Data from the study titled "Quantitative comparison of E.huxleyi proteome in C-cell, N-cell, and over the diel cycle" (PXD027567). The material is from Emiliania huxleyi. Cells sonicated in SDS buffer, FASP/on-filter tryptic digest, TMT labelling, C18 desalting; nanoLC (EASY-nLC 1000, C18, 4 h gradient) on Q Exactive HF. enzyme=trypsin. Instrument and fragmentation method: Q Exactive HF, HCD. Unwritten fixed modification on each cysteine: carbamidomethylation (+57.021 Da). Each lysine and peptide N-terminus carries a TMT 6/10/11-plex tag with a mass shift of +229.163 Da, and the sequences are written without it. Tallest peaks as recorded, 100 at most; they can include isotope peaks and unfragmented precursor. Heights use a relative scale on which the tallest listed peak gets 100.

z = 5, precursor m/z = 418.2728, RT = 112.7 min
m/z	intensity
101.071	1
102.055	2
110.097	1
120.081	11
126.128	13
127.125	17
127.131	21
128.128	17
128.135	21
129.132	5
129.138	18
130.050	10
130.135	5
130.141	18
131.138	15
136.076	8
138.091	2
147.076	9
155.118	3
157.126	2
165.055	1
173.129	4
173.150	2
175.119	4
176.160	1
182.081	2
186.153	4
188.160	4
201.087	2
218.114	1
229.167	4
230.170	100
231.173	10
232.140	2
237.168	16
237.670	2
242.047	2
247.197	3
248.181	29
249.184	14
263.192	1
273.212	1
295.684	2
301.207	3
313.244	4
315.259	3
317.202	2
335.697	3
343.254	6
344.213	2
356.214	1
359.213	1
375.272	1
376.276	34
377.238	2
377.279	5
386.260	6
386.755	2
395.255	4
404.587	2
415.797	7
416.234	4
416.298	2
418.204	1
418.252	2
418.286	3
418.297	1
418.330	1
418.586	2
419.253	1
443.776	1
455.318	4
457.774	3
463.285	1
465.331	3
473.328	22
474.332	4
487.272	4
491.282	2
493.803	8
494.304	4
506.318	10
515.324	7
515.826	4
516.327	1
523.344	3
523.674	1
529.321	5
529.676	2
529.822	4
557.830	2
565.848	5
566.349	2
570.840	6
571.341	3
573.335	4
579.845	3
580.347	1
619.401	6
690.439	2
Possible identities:
1. FGRP[Oxidation]LLGATVKPK - 65%
Identified fragments: 120.08 = imm F | 126.13 = reporter ion | 127.13 = reporter ion | 127.13 = reporter ion | 128.13 = reporter ion | 128.14 = reporter ion | 129.13 = reporter ion | 129.14 = reporter ion | 130.14 = reporter ion | 130.14 = reporter ion | 131.14 = reporter ion | 230.17 = cleaved tag | 231.17 = cleaved tag isotope | 237.17 = y2++ | 237.67 = y2++ isotope | 295.68 = b3++ | 376.28 = y1 | 377.24 = b1 | 377.28 = y1 isotope | 415.80 = y3++ | 416.30 = y3++ isotope | 455.32 = y2-H2O | 465.33 = y4++ | 473.33 = y2 | 474.33 = y2 isotope | 493.80 = b7++ | 494.30 = b7++ isotope | 529.32 = b8++ | 529.82 = b8++ isotope | 570.84 = b9-H2O++ | 571.34 = b9-H2O++ isotope | 573.34 = b3-NH3 | 579.85 = b9++ | 580.35 = b9++ isotope